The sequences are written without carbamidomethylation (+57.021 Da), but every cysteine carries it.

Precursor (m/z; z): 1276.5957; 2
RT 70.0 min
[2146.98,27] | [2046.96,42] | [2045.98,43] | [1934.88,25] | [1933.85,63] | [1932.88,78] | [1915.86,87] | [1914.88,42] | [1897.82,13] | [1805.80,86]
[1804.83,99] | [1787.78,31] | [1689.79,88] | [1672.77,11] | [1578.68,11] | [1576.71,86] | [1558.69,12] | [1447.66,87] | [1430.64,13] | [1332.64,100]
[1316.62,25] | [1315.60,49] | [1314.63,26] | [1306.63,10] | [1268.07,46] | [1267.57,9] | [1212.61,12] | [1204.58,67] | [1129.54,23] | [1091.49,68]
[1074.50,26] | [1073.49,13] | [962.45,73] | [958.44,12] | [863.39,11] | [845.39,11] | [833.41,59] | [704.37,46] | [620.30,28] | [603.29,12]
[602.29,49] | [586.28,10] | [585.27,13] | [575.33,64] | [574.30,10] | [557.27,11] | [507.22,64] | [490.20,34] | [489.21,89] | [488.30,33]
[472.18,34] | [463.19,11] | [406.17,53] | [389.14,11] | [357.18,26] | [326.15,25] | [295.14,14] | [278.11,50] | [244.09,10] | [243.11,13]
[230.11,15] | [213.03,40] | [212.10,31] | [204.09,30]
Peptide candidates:
1) YNQTIQDLEDQLEEEESGRQK (99%)
Chemical formula: C105H166N30O44 | Mass error: +3.7 ppm | Matched intensity: 79% | Bonds covered: 16 of 20 | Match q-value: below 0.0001 | Protein match: Myosin motor domain-containing protein (DPMN_026642, A0A9D4RDQ0) | Position in protein: 841-861 | Taxon: Dreissena polymorpha | Precursor neutral mass: 2551.177 Da | Residues the ladder does not order: Y1-N2, G18-K21
Explained peaks:
ion	m/z
internal QT-H2O	212.10
internal QT	230.11
internal NQ	243.11
internal QD	244.09
b2	278.11
internal IQD	357.18
b3-NH3	389.14
b3	406.17
y4	488.30
b4-H2O	489.21
b4-NH3	490.20
b4	507.22
y5	575.33
b5-H2O	602.29
b5-NH3	603.29
b5	620.30
y6	704.37
y7	833.41
y14++	845.39
b7	863.39
y16-NH3++	958.44
y8	962.45
y9-H2O	1073.49
y9	1091.49
y19-NH3++	1129.54
y10	1204.58
prec-H2O++	1267.57
prec-NH3++	1268.07
y11-H2O	1314.63
y11-NH3	1315.60
y11	1332.64
y12-NH3	1430.64
y12	1447.66
y13-H2O	1558.69
y13	1576.71
y14-NH3	1672.77
y14	1689.79
y15-NH3	1787.78
y15	1804.83
y16-H2O	1914.88
y16-NH3	1915.86
y16	1932.88
y17	2045.98
y18	2146.98

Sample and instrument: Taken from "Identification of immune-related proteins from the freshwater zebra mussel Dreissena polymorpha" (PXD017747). Taxon: Dreissena polymorpha. Digestion: trypsin. Acquisition instrument: Q Exactive HF.